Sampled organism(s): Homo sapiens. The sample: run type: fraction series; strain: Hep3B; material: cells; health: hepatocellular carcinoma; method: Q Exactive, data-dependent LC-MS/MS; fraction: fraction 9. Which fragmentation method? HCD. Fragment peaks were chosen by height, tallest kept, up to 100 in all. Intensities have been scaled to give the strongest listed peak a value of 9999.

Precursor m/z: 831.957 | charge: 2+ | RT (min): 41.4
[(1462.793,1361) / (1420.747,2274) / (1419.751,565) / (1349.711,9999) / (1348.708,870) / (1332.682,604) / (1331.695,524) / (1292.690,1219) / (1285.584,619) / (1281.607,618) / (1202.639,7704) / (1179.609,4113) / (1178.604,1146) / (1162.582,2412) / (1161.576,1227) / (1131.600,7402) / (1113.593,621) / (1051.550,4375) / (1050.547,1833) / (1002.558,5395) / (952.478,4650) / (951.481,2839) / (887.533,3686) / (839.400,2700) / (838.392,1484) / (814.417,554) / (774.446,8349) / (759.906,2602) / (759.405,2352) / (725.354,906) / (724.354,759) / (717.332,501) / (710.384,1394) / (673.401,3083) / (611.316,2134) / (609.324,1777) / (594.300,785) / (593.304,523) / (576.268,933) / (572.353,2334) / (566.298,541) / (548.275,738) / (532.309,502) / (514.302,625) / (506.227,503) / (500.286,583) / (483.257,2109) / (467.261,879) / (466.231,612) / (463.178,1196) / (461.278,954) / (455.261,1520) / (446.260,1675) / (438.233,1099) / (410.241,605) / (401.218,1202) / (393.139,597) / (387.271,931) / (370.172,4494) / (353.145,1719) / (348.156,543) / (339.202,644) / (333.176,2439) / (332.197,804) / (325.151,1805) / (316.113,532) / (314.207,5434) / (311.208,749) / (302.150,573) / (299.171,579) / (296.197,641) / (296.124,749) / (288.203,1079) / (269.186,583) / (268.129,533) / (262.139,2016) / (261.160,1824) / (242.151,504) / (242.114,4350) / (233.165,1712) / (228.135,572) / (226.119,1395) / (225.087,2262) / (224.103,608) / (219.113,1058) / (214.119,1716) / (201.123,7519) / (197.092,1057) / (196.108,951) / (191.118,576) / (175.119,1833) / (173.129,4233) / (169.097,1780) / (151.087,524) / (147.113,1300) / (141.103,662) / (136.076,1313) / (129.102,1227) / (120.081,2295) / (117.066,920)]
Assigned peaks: {"imm F": 120.081, "a2": 173.129, "y1": 175.119, "internal FA-CO": 191.118, "b2": 201.123, "internal FA": 219.113, "internal QV": 228.135, "internal IF-CO": 233.165, "internal IF": 261.160, "y2": 288.203, "b3-H2O": 296.197, "b3": 314.207, "internal AED": 316.113, "internal IFA": 332.197, "internal FAE": 348.156, "y3": 387.271, "b4": 461.278, "b5-H2O": 514.302, "b5": 532.309, "y10²⁺": 566.298, "y5": 572.353, "y11-NH3²⁺": 593.304, "y6": 673.401, "y7": 774.446, "y8": 887.533, "y9": 1002.558, "y10-H2O": 1113.593, "y10": 1131.600, "y11": 1202.639, "y12-H2O": 1331.695, "y12-NH3": 1332.682, "y12": 1349.711, "y13": 1462.793}
Best match: SIIFAEDITTGQVLR
Confidence: very strong, 99%
Formula: C74H123N19O24
Calculated mass: 1661.8988 Da
Protein: Nuclear pore membrane glycoprotein 210 (NUP210, Q8TEM1)
Position in protein: 94-108
Stretches of unproven order: S1-I2, G11-Q12